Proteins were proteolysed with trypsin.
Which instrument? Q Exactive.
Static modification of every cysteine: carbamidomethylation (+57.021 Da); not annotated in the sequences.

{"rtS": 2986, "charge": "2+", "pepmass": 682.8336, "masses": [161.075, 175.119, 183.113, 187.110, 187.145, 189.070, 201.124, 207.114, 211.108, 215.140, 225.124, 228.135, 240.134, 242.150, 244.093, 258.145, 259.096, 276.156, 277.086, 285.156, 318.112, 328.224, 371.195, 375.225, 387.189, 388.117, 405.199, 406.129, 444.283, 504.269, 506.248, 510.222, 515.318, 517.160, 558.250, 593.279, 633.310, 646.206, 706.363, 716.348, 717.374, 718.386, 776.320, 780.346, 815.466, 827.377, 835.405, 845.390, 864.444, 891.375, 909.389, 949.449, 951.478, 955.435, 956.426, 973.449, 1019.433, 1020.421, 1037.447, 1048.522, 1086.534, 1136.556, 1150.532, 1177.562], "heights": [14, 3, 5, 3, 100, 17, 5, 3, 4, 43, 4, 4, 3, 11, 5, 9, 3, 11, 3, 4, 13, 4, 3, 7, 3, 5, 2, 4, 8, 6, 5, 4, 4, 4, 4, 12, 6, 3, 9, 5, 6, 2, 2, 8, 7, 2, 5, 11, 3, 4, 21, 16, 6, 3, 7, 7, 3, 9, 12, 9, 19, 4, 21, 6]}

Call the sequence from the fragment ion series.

Since the precursor at m/z 682.8336 has charge 2+, its neutral mass is 1363.653 Da.

The y ions, taken from the C-terminus, build up from water plus a proton (19.018):
y2 276.156: +257.138 = possibly E + K, or R + T (order not shown)
y3 375.225: +99.069 = V
y4 504.269: +129.044 = E
y5 633.310: +129.041 = E
y6 780.346: +147.036 = M(+15.99)
y7 909.389: +129.043 = E
y8 1037.447: +128.058 = Q
y9 1150.532: +113.085 = L/I
From the last y ion up to MH+: 214.13 = possibly L/I + T (order not shown)

b series, N-terminal end first, starting from the mass of a proton (1.007):
b2 215.140: +214.133 = possibly L/I + T (order not shown)
b3 328.224: +113.084 = L/I

Reading, N- to C-terminus: [214.133 Da]LQEM(+15.99)EEV[257.138 Da] (unresolved stretches are given as masses). L is written for L/I.

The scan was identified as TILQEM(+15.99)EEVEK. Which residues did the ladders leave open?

TI accounts for the 214.133 gap (calc. 214.132).
EK accounts for the 257.138 gap (calc. 257.138).
The whole peptide comes to 1363.654 Da, against 1363.653 measured.

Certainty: 0.99
Annotation: 187.145 a2, 215.140 b2, 242.150 int LQ, 258.145 y2-H2O, 276.156 y2, 277.086 int EM(+15.99), 328.224 b3, 371.195 int LQE, 375.225 y3, 388.117 int EM(+15.99)E-H2O, 406.129 int EM(+15.99)E, 504.269 y4, 510.222 y8-H2O++, 633.310 y5, 716.348 y6-CH4SO, 780.346 y6, 845.390 y7-CH4SO, 891.375 y7-H2O, 909.389 y7, 973.449 y8-CH4SO, 1019.433 y8-H2O, 1020.421 y8-NH3, 1037.447 y8, 1086.534 y9-CH4SO, 1150.532 y9
Probably mixed in: LNGQSFSDAPTVK (2+, m/z 682.35): 228.135 b2, 285.156 b3, 444.283 y4, 515.318 y5, 864.444 y8, 951.478 y9, 1136.556 y11